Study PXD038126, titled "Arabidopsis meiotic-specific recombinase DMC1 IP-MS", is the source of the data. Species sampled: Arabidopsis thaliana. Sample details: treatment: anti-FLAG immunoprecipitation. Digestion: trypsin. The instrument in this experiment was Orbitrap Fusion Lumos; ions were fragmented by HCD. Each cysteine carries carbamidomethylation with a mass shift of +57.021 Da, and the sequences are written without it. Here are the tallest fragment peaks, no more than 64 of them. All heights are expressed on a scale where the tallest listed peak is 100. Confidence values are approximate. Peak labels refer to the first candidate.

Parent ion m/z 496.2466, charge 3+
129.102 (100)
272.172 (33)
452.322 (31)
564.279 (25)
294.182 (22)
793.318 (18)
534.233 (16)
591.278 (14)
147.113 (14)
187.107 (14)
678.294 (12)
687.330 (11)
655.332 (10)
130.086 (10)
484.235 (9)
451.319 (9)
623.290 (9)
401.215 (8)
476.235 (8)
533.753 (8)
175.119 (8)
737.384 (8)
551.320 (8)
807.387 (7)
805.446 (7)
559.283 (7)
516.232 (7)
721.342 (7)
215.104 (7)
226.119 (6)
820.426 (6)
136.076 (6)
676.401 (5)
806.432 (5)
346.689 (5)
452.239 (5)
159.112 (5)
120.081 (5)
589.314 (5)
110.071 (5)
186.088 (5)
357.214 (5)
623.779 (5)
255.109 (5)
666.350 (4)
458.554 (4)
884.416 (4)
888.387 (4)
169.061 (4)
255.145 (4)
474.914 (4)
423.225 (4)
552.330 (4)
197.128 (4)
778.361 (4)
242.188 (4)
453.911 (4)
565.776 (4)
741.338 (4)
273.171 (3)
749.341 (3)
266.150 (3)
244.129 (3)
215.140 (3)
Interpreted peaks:
mz,ion
147.113,y1 +K
294.182,y2 +F
423.225,y3 +E
551.320,y4 +K
666.350,y5 +D
737.384,y6 +A
884.416,y7 +M[+15.9949]
516.232,y8^2 +M[+15.9949]
565.776,y9^2 +V
623.290,y10^2 +D
687.330,y11^2 +K
458.554,y11^3
242.188,b2 +LK
357.214,b3 +D
129.102,y1-H2O
130.086,y1-NH3
820.426,y7-CH4SO
484.235,y8-CH4SO^2
591.278,y10-CH4SO^2
655.332,y11-CH4SO^2
474.914,precursor-CH4SO^3
120.081,immonium F
Best match: LKDVM[+15.9949]M[+15.9949]ADKEFK (almost certain)
PTMs: oxidation on M5 and oxidation on M6
Molecular formula: C64H107N15O21S2
Calculated monoisotopic mass: 1485.7207 Da
Bond coverage: 11 of 11
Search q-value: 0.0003
Precursor neutral mass: 1485.718 Da
Apparently also in the isolation window: DRFDSGDKYEPR/3 at m/z 495.56, with y1 175.119, y2 272.172, y3 401.215, b4 534.233, y4 564.279, b7 793.318